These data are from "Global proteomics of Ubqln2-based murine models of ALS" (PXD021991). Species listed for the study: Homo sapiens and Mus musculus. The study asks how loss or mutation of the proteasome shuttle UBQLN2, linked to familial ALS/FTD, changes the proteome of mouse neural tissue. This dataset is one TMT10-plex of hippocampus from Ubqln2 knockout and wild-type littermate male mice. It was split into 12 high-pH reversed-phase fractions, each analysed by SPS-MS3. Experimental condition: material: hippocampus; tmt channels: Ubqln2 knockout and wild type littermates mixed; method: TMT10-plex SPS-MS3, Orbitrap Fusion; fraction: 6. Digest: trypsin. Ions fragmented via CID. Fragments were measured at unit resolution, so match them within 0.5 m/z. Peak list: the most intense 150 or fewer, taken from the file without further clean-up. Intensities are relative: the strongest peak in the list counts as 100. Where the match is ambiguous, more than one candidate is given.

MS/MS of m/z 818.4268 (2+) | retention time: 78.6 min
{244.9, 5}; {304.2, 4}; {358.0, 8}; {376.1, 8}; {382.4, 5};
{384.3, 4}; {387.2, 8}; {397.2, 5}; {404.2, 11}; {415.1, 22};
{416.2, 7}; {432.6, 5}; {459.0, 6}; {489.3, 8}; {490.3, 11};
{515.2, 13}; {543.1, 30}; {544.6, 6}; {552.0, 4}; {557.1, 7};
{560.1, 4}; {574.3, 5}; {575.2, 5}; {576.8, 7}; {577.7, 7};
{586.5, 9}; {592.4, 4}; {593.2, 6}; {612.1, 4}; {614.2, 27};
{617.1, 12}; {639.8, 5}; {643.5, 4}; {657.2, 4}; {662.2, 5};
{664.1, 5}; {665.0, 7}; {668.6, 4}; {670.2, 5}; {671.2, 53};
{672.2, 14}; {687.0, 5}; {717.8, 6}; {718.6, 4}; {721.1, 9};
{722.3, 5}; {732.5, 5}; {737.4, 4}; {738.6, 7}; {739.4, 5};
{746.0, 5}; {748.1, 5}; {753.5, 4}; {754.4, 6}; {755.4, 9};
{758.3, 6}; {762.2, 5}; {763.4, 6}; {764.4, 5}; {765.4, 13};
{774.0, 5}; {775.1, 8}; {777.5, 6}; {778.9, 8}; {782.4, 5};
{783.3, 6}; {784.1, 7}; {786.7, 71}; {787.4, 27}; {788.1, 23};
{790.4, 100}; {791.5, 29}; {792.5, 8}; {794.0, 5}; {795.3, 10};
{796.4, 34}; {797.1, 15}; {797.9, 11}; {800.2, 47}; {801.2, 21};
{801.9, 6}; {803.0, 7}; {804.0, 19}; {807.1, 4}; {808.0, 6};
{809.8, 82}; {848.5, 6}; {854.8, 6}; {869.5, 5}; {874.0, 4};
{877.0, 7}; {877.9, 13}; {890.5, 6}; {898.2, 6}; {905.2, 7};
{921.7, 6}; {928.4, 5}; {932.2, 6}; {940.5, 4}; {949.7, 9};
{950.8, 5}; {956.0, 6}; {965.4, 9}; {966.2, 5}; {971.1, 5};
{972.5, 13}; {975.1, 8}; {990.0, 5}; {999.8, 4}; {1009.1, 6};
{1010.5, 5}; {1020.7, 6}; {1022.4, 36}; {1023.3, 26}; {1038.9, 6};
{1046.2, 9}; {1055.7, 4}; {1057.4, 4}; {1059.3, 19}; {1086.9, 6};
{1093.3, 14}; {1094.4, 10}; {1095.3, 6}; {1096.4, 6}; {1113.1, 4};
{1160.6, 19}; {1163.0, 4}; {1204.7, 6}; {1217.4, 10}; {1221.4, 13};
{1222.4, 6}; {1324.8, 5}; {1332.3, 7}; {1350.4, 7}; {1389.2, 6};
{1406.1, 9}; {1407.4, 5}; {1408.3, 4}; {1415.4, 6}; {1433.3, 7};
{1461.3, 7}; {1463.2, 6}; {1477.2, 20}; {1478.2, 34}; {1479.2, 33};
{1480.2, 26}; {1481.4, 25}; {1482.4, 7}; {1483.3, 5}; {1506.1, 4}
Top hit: [TMT6plex]-GQQAGFPGSTGPFR (0.99)
Molecular formula: C70[13C]4H111N20[15N]O21 | Calculated mass: 1634.8368 Da | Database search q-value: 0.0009 | Protein match: E3 ubiquitin-protein ligase RNF34 (Rnf34, Q99KR6) | Measured neutral mass: 1634.839 Da | Order not shown by the fragments: G1-Q2, F6-P7, P12-R14
Peak labels:
387.2: a2
397.2: b2-H2O
415.1: b2
416.2: b2 13C
515.2: a3
543.1: b3
560.1: y5-NH3
614.2: b4
664.1: y6
671.2: b5
672.2: b5 13C
721.1: y7
722.3: y7 13C
790.4: a6
800.2: b6-H2O
965.4: y9
966.2: y9 13C
972.5: b8
1022.4: y10
1023.3: y10 13C
1059.3: b9
1093.3: y11
1094.4: y11 13C
1160.6: b10
1217.4: b11
1221.4: y12
1222.4: y12 13C